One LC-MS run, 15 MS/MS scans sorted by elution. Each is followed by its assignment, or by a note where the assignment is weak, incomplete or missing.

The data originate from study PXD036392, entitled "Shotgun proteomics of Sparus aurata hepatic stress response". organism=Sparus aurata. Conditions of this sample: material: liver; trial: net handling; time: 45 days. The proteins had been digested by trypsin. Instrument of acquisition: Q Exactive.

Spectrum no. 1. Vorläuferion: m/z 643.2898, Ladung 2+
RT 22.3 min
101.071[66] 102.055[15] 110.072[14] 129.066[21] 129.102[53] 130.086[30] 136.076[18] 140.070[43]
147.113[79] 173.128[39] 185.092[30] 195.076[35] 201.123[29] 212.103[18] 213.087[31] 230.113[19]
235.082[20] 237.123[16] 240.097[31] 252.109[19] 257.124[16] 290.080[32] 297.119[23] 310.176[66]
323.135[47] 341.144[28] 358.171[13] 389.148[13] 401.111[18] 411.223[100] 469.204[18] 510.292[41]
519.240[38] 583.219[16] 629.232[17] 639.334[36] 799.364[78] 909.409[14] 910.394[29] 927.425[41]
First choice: ETQQC[Carbamidomethyl]EVTYK (confidence 99%)
Modified residues: carbamidomethylation on C5 | Formula: C53H84N14O21S | Calculated monoisotopic mass: 1284.5656 Da | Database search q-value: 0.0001 | Protein's organism: Sparus aurata
Explained peaks: 147.113 y1; 310.176 y2; 411.223 y3; 510.292 y4; 639.334 y5; 799.364 y6; 927.425 y7; 129.102 y1-H2O; 130.086 y1-NH3; 909.409 y7-H2O; 910.394 y7-NH3; 519.240 y8-H2O 2+; 213.087 b2-H2O; 341.144 b3-H2O; 469.204 b4-H2O; 629.232 b5-H2O; 102.055 a1; 173.128 VT-CO internal; 201.123 VT internal; 212.103 TQ-H2O internal; 230.113 TQ internal; 257.124 QQ internal; 290.080 C[Carbamidomethyl]E internal; 358.171 TQQ internal; 389.148 C[Carbamidomethyl]EV internal; 101.071 Q immonium; 136.076 Y immonium

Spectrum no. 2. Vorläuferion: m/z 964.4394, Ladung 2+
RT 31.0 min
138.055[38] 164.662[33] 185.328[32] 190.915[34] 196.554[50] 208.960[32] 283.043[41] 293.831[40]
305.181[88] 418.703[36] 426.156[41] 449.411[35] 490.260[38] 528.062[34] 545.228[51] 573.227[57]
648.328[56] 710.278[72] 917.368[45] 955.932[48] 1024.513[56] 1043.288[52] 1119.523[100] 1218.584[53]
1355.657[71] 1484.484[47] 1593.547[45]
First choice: HGC[Carbamidomethyl]AFHVDEVQTGGGATGK (confidence 90%)
Modified residues: carbamidomethylation on C3 | Formula: C80H122N26O28S | Calculated monoisotopic mass: 1926.8643 Da | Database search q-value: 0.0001 | Protein's organism: Sparus aurata
Explained peaks: 305.181 y3; 490.260 y6; 648.328 y8; 1119.523 y12; 1218.584 y13; 1355.657 y14; 426.156 b4; 573.227 b5; 710.278 b6; 545.228 a5; 955.932 precursor-NH3 2+

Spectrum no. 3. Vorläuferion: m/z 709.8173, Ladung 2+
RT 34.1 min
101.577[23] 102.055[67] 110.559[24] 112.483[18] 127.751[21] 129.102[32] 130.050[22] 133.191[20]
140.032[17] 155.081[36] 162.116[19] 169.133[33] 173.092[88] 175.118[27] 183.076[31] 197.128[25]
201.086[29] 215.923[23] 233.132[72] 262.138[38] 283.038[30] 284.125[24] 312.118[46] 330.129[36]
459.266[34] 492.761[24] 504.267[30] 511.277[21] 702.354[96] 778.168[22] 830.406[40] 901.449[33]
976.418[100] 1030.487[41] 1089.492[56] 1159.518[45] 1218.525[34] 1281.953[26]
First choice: EAELDNNEELDK (confidence 90%)
Modified residues: none | Formula: C57H91N15O27 | Calculated monoisotopic mass: 1417.6209 Da | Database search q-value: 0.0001 | Protein's organism: Sparus aurata
Explained peaks: 262.138 y2; 504.267 y4; 976.418 y8; 1089.492 y9; 201.086 b2; 330.129 b3; 129.102 y1-H2O; 183.076 b2-H2O; 312.118 b3-H2O; 102.055 a1; 173.092 a2

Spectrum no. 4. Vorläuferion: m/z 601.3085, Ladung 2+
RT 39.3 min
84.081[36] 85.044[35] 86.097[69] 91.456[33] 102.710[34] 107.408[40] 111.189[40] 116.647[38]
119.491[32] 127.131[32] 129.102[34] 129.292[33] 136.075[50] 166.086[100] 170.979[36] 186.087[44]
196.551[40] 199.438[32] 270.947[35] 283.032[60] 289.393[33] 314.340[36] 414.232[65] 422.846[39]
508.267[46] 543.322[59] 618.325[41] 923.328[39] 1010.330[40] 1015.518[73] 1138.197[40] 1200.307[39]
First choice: WAREKEVHF (confidence 90%)
Modified residues: none | Formula: C56H80N16O14 | Calculated monoisotopic mass: 1200.6040 Da | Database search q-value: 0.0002 | Protein's organism: Sparus aurata
Explained peaks: 166.086 y1; 1015.518 y8; 508.267 y8 2+; 414.232 b3; 84.081 K-NH3 immonium

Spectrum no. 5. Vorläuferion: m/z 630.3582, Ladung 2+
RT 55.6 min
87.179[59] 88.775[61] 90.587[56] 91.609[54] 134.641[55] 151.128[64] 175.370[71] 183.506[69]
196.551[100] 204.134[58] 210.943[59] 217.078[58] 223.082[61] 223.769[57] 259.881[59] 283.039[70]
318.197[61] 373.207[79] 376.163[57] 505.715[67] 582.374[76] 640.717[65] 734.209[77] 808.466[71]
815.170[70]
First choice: RLGALAPEFTGK (confidence 90%)
Modified residues: none | Formula: C57H94N16O16 | Calculated monoisotopic mass: 1258.7034 Da | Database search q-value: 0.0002 | Protein's organism: Sparus aurata
Explained peaks: 204.134 y2; 582.374 b6; 808.466 b8

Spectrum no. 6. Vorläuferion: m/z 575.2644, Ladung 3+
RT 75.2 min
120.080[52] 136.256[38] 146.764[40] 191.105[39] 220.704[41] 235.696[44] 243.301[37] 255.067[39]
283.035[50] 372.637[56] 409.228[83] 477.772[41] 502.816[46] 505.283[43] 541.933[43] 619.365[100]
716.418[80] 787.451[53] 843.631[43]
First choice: SDDFMEPDAPPLPHR (confidence 90%)
Modified residues: none | Formula: C75H110N20O25S | Calculated monoisotopic mass: 1722.7672 Da | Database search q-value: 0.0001 | Protein's organism: Sparus aurata
Explained peaks: 409.228 y3; 619.365 y5; 716.418 y6; 787.451 y7; 505.283 y4-NH3; 120.080 F immonium

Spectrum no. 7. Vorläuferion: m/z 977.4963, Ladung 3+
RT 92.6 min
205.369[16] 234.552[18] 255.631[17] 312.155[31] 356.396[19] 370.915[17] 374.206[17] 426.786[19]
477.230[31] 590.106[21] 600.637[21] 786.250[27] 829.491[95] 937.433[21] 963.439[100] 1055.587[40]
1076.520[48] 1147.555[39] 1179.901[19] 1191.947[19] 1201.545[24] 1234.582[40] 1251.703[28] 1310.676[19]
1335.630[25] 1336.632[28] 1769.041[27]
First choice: KFQALQIPEPVDTQTSAISAQEAESNK (confidence 90%)
Modified residues: none | Formula: C126H204N34O46 | Calculated monoisotopic mass: 2929.4669 Da | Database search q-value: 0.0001
Explained peaks: 477.230 y4; 963.439 y9; 1076.520 y10; 1147.555 y11; 1234.582 y12; 1335.630 y13; 829.491 b7; 1055.587 b9; 1251.703 b11; 312.155 PVD internal; 1336.632 y13 13C

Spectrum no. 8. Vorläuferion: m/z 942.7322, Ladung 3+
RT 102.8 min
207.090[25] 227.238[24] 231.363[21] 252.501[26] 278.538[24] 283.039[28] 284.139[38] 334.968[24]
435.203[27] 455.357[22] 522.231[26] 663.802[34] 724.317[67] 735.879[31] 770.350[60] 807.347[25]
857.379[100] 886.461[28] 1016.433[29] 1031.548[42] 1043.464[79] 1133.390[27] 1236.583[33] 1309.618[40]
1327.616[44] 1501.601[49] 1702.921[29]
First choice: HMNQNVTSTEENDPWWSTFSGAC[Carbamidomethyl]K (confidence 90%)
Modified residues: carbamidomethylation on C23 | Formula: C120H172N34O42S2 | Calculated monoisotopic mass: 2825.1810 Da | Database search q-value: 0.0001 | Protein's organism: Sparus aurata
Explained peaks: 435.203 y4; 522.231 y5; 770.350 y7; 857.379 y8; 1043.464 y9; 663.802 y11 2+; 724.317 b6; 807.347 b7-H2O; 284.139 PW internal

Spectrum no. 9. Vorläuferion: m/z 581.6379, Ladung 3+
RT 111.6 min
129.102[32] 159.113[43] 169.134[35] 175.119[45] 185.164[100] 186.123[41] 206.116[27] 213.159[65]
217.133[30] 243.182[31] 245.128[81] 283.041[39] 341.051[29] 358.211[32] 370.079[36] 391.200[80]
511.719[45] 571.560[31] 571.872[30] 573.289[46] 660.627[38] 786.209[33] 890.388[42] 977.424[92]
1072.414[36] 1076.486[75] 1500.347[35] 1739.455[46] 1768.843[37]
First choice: VLLQNVVSGMEHNFR (confidence 90%)
Modified residues: none | Formula: C76H123N23O22S | Calculated monoisotopic mass: 1741.8934 Da | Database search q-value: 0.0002 | Protein's organism: Sparus aurata
Explained peaks: 175.119 y1; 573.289 y4; 890.388 y7; 977.424 y8; 1076.486 y9; 213.159 b2; 185.164 a2

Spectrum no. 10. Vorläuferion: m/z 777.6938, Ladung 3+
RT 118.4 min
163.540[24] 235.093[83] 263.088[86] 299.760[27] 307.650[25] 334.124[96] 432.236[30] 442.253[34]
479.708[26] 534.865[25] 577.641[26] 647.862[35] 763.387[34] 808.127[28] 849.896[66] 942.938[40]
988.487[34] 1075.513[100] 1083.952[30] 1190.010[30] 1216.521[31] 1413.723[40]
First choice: MMALWGGETAAHSLAQEDAWR (confidence 90%)
Modified residues: none | Formula: C101H151N29O31S2 | Calculated monoisotopic mass: 2330.0572 Da | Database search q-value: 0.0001 | Protein's organism: Sparus aurata
Explained peaks: 432.236 y3; 988.487 y8; 1075.513 y9; 849.896 y16 2+; 942.938 y17 2+; 263.088 b2; 334.124 b3; 235.093 a2

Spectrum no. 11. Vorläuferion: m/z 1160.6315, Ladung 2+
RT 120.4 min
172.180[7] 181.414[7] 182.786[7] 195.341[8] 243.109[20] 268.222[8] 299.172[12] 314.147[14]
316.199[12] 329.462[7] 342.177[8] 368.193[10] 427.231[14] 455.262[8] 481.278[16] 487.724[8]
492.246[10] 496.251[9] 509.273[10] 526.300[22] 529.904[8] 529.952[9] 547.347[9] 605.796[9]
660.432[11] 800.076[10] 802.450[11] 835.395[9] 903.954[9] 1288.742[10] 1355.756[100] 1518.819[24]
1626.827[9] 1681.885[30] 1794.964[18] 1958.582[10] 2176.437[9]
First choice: LANQVIYYPQGNVAELSITVK (confidence 90%)
Modified residues: none | Formula: C106H170N26O32 | Calculated monoisotopic mass: 2319.2474 Da | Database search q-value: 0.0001 | Protein's organism: Sparus aurata
Explained peaks: 547.347 y5; 660.432 y6; 1355.756 y13; 1518.819 y14; 1681.885 y15; 1794.964 y16; 299.172 b3; 427.231 b4; 526.300 b5; 802.450 b7; 509.273 b5-NH3; 243.109 NQ internal; 314.147 ANQ internal; 342.177 NQV internal; 455.262 NQVI internal; 496.251 PQGNV internal

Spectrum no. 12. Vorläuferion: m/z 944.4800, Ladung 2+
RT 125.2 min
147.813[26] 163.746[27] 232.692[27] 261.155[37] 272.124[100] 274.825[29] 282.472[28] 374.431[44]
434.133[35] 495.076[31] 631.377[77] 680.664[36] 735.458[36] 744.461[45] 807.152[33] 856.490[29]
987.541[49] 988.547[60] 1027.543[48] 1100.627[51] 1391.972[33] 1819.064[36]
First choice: GDVVEC[Carbamidomethyl]QIDQLGSIINK (confidence 90%)
Modified residues: carbamidomethylation on C6 | Formula: C79H134N22O29S | Calculated monoisotopic mass: 1886.9408 Da | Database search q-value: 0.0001 | Protein's organism: Sparus aurata
Explained peaks: 261.155 y2; 631.377 y6; 744.461 y7; 987.541 y9; 1100.627 y10; 272.124 b3; 988.547 y9 13C

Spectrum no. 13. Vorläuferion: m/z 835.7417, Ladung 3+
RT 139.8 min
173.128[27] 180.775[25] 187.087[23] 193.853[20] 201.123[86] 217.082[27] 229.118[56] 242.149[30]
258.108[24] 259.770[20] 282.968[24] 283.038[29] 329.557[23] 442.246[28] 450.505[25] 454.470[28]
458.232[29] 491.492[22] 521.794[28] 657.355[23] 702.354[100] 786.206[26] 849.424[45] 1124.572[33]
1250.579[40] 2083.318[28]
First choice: EVLQEVLDTDLSNEAFPFSSHK (confidence 60%); else something else (confidence 40%)
Explained peaks: 458.232 y4; 702.354 y6; 849.424 y7; 1250.579 y11; 229.118 b2; 201.123 a2; 217.082 DT internal; 242.149 LQ internal; 258.108 QE internal

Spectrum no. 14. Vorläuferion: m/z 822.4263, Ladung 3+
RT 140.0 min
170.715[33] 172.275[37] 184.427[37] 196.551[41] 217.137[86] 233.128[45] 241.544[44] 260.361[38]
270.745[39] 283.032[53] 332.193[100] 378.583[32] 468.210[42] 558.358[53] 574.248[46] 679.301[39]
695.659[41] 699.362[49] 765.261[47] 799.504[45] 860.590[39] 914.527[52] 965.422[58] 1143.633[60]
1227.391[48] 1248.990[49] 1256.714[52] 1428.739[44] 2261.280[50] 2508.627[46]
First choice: LMPYTETSTGQLTQDLQLLANK (confidence 90%)
Modified residues: none | Formula: C107H177N27O37S | Calculated monoisotopic mass: 2464.2519 Da | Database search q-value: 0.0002 | Protein's organism: Sparus aurata
Explained peaks: 332.193 y3; 558.358 y5; 799.504 y7; 914.527 y8; 1143.633 y10; 1256.714 y11; 217.137 a2

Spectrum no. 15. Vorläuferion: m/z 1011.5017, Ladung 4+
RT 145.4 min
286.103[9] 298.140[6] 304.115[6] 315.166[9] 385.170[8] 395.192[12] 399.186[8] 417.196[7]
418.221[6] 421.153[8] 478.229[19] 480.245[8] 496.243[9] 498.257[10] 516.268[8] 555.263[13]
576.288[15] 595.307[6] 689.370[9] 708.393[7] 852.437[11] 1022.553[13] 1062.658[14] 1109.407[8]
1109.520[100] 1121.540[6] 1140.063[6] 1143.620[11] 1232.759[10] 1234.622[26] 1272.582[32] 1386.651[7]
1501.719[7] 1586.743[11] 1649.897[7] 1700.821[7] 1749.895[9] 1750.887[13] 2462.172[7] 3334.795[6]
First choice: LSESVPLTDHVQLGC[Carbamidomethyl]IPPAETVLSNLYPC[Carbamidomethyl]YITGWGR (confidence 90%)
Modified residues: carbamidomethylation on C15 and carbamidomethylation on C29 | Formula: C181H280N46O55S2 | Calculated monoisotopic mass: 4041.9969 Da | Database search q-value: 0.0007 | Protein's organism: Sparus aurata
Explained peaks: 418.221 y3; 576.288 y5; 689.370 y6; 852.437 y7; 1109.520 y9; 555.263 y9 2+; 1272.582 y10; 1586.743 y13; 417.196 b4; 516.268 b5; 1749.895 b16; 399.186 b4-H2O; 498.257 b5-H2O; 595.307 b6-H2O; 708.393 b7-H2O; 286.103 SES-H2O internal; 298.140 PAE internal; 304.115 SES internal; 315.166 LSN internal; 395.192 PPAE internal; 421.153 YPC[Carbamidomethyl] internal; 478.229 SNLY internal; 496.243 PPAET internal; 1750.887 b16 13C